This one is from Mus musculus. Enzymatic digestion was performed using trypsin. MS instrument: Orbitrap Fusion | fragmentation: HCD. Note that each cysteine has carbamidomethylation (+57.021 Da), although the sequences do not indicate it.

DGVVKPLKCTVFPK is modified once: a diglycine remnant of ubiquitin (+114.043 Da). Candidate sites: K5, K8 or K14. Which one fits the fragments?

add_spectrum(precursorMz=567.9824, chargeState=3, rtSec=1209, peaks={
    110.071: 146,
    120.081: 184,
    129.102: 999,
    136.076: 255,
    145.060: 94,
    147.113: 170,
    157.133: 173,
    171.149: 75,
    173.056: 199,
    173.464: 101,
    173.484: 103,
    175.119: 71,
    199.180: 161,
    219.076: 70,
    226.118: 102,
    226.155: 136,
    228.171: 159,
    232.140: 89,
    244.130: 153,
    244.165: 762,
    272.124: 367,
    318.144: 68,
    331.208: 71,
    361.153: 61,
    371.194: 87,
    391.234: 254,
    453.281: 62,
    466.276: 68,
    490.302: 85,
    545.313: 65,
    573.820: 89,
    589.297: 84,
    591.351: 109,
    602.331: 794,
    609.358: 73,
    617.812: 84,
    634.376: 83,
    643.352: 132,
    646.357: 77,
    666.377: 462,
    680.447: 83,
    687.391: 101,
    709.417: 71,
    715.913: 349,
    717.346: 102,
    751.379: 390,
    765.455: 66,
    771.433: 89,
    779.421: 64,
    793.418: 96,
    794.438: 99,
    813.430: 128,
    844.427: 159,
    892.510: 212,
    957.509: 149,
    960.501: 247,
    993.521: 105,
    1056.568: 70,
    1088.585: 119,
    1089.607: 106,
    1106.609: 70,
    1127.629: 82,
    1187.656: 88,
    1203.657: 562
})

K8, not K5, is consistent with y9^2 at 602.331, y7 at 993.521 and y9 at 1203.657. K8 fits y2 at 244.165, y3 at 391.234 and y6 at 751.379; the alternative, K14, fails to. The modification sits at K8, so the peptide is DGVVKPLK(+114.04)CTVFPK.

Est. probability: 99%
Explained peaks:
120.081 → imm F
129.102 → y1-18
145.060 → a2
147.113 → y1
173.056 → b2
226.155 → y2-18
228.171 → VK internal
244.130 → a3
244.165 → y2
272.124 → b3
361.153 → CTV internal
371.194 → b4
391.234 → y3
453.281 → PLK(+114.04) internal
490.302 → y4
591.351 → y5
602.331 → y9^2
666.377 → y10^2
709.417 → b7
715.913 → y11^2
751.379 → y6
765.455 → y12^2
813.430 → PLK(+114.04)CTV internal
993.521 → y7
1088.585 → y8-18
1106.609 → y8
1203.657 → y9